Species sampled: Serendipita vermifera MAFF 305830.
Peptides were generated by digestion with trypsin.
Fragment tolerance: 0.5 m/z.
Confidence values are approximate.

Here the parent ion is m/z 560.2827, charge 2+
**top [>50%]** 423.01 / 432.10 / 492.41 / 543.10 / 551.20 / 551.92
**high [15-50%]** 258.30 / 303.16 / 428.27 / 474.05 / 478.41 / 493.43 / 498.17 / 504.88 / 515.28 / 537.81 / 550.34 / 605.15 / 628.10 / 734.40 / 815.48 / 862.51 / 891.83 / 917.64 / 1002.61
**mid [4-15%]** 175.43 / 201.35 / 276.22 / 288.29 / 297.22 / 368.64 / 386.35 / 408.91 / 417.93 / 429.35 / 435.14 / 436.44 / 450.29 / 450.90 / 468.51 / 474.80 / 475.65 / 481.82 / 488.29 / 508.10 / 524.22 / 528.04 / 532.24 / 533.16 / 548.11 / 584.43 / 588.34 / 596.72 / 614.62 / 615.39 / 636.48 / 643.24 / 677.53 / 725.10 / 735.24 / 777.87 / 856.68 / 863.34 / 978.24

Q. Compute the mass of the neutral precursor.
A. Subtract 1.00728 from the m/z and multiply the result by 2: 1118.551 Da.

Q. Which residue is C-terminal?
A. R = arginine.

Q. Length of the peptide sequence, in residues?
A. It contains 9 residues.

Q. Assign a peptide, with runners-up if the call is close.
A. WAQELGM[+15.9949]IR - firm

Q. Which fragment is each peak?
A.
b2	258.30
y2	288.29
b3	386.35
y7-18^2	423.01
y7^2	432.10
y3	435.14
y4	492.41
y4 M+1	493.43
b4-17	498.17
b4	515.28
precursor-18^2	551.20
y5-17	588.34
b5	628.10
y6	734.40
y6 M+1	735.24
b7-17	815.48
y7	862.51

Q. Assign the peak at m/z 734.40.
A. Ion: y6. m/z: 734.40. Corresponds to the last 6 residues (ELGMIR), charge 1+.

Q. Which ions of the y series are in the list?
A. y2, y3, y4, y6 and y7.

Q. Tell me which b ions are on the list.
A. b2, b3, b4 and b5.

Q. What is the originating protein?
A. ATP-citrate synthase (M408DRAFT_13686, A0A0C3BPI3), residues 871 to 879.